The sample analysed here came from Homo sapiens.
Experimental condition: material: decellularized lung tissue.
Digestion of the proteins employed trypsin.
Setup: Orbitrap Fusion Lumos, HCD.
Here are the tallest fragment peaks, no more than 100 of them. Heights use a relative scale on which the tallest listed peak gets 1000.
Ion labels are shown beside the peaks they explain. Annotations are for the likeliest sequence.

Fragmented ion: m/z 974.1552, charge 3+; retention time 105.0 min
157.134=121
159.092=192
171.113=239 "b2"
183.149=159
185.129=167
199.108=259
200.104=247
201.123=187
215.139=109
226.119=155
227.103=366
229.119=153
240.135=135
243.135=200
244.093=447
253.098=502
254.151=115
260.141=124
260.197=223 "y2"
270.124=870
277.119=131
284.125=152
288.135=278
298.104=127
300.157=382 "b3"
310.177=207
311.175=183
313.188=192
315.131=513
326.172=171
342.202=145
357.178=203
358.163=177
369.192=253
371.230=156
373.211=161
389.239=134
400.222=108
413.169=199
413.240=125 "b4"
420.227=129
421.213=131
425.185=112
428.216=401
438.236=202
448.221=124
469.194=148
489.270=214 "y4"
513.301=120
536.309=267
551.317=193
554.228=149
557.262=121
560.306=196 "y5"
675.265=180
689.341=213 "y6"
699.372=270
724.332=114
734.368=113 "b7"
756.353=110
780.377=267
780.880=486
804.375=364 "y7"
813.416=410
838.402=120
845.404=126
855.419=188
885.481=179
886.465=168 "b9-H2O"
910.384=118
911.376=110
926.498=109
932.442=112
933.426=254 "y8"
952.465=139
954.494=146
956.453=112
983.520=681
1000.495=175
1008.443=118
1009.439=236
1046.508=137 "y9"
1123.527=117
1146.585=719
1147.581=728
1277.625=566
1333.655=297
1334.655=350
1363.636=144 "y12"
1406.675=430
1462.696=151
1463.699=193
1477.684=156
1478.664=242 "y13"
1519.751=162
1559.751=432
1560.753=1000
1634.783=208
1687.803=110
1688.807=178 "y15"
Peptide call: AVEIYASVAQLSPLDSETLEN[Deamidated]EANN[Deamidated]IK [60%]; else AVEIYASVAQLSPLDSETLEN[Deamidated]EAN[Deamidated]NIK [25%]
The site of the modification is ambiguous.
Protein match: Laminin subunit gamma-1 (LAMC1, P11047); Position in protein: 1264-1290; Taxon: Homo sapiens; Precursor neutral mass: 2919.444 Da